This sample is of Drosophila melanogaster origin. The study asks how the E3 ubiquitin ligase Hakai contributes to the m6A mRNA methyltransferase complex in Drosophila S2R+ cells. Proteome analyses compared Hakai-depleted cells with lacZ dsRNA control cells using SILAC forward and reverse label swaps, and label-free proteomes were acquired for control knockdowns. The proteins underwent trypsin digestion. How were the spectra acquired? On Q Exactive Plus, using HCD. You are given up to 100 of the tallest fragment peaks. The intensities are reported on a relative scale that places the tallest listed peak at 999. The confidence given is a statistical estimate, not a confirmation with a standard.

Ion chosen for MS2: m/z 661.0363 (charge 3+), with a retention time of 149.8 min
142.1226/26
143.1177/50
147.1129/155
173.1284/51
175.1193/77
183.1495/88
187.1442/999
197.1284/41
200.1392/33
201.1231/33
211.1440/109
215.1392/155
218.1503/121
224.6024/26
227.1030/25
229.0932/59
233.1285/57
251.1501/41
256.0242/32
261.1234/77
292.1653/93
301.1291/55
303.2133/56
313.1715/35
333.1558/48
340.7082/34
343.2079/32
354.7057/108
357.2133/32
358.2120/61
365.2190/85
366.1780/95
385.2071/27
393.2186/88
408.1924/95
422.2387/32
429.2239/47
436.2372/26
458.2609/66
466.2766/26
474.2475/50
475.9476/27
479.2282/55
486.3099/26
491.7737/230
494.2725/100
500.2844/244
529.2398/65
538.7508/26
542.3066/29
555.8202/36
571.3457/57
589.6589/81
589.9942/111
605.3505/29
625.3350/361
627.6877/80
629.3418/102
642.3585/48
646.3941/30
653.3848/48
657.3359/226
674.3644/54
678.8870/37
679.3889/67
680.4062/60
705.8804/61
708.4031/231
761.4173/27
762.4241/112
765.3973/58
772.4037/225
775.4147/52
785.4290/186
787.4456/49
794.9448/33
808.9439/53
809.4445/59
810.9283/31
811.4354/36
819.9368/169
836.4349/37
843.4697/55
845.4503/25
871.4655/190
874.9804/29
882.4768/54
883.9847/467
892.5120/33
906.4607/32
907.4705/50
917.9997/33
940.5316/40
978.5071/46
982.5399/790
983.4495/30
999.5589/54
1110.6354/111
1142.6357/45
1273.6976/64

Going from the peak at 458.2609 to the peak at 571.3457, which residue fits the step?
The interval measures 113.0848 and matches leucine or isoleucine (L/I), residue mass 113.0841.

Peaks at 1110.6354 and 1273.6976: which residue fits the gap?
It works out to 163.0622, which fits tyrosine (Y) (residue mass 163.0633).

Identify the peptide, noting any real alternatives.
TLKDLHYKPLFPYFAK
Confidence in the match: almost certain
Alternative assignments: none

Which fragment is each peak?
y1 at 147.1129, y2 at 218.1503, y3 at 365.2190, y5 at 625.3350, y5^2 at 313.1715, y6 at 772.4037, y8 at 982.5399, y8^2 at 491.7737, y9 at 1110.6354, y9^2 at 555.8202, y10 at 1273.6976, y11^2 at 705.8804, y12^2 at 762.4241, y13^2 at 819.9368, y14^2 at 883.9847, y14^3 at 589.6589, y15^2 at 940.5316, b2 at 215.1392, b4 at 458.2609, b5 at 571.3457, b6 at 708.4031, b6^2 at 354.7057, b7 at 871.4655, b7^2 at 436.2372, b8 at 999.5589, b8^2 at 500.2844, b10^2 at 605.3505, b11^2 at 678.8870, b13^2 at 808.9439, b14^2 at 882.4768, b15^2 at 917.9997, y2-H2O at 200.1392, y2-NH3 at 201.1231, y13-H2O^2 at 810.9283, y14-H2O^2 at 874.9804, b2-H2O at 197.1284, a2 at 187.1442, a6 at 680.4062, a7 at 843.4697, internal PL-CO at 183.1495, internal PL at 211.1440, internal PY-CO at 233.1285, internal LH at 251.1501, internal PY at 261.1234, internal YK at 292.1653, internal HY at 301.1291, internal LKD at 357.2133, internal PLF at 358.2120, internal DLH at 366.1780, internal FPY at 408.1924, internal HYK at 429.2239, internal PYFA at 479.2282, internal KPLF at 486.3099, internal KDLH at 494.2725, internal DLHY at 529.2398, internal LHYK at 542.3066, internal PLFPYF at 765.3973, y14^3 13C at 589.9942, b13^2 13C at 809.4445, y13-H2O^2 13C at 811.4354
Another precursor seems to contribute: EIHQEVQETVITVMAPR, 3+, precursor 660.68. Ions: y1 at 175.1193, y3 at 343.2079, y4 at 474.2475, y6 at 674.3644, y7 at 787.4456